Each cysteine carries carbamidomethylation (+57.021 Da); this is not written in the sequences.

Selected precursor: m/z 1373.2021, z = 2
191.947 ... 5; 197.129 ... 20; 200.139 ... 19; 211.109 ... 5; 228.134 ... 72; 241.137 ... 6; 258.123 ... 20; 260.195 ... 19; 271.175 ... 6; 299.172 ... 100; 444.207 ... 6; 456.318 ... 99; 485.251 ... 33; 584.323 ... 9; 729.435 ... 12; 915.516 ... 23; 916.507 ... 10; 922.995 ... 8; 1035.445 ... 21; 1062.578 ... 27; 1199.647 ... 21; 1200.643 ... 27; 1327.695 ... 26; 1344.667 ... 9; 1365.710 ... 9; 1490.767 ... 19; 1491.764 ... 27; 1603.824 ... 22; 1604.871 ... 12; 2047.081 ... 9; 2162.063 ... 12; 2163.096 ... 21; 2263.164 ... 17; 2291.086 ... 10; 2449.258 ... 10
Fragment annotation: y2 = 260.195 | y4 = 456.318 | y6 = 729.435 | y7 = 915.516 | y8 = 1062.578 | y9 = 1199.647 | y10 = 1327.695 | y11 = 1490.767 | y12 = 1603.824 | y14++ = 922.995 | y16 = 2047.081 | y17 = 2162.063 | b2 = 228.134 | b3 = 299.172 | b4 = 485.251 | b5 = 584.323 | b2-NH3 = 211.109 | a2 = 200.139 | a3 = 271.175 | PV internal = 197.129 | AW internal = 258.123 | SDQL internal = 444.207 | y9 isotope = 1200.643 | y11 isotope = 1491.764
Putative peptide: NLAWVDSDQLLYQHFWCLPVIK
Certainty: 0.99
Matched intensity: 83%; Source protein: Large ribosomal subunit protein mL37 (MRPL37, Q9BZE1); Stretches of unproven order: N1-L2, S7-D8, Q9-L10, C17-L18, P19-V20, I21-K22

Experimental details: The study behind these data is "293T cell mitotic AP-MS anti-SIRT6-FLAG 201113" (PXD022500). organism=Homo sapiens. Conditions of this sample: strain: HEK293T; material: cells; treatment: paclitaxel (mitotic arrest); time: mitosis; medium: DMEM with 10% fetal bovine serum; extract: anti-FLAG immunoprecipitation, in-gel digest. Digestion protease: trypsin. Instrument: Q Exactive HF (fragmentation by HCD).